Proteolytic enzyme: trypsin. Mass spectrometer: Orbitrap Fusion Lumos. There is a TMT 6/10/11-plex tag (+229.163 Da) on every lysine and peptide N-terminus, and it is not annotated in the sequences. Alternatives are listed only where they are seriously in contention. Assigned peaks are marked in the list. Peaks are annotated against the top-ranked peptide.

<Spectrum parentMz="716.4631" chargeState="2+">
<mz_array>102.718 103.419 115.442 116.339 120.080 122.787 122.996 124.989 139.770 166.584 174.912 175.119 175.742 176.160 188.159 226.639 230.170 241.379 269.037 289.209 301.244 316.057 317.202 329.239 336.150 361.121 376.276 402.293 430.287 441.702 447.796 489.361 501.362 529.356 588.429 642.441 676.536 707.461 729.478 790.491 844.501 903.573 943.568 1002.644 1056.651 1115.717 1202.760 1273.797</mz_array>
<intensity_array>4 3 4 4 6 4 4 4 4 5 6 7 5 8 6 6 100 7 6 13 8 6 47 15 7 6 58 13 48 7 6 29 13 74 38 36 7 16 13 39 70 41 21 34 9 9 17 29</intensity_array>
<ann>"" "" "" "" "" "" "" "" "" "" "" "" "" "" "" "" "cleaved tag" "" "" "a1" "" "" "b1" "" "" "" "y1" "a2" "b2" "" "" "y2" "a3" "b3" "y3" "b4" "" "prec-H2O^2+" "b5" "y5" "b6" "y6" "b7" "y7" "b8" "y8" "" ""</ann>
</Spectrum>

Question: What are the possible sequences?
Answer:
1. SIVISDVLK, very high, 99%

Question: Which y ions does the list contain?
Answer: y1, y2, y3, y5, y6, y7 and y8.

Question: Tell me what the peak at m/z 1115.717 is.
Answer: m/z 1115.717 is assigned as y8, that is, the last 8 residues (IVISDVLK), charge 1+.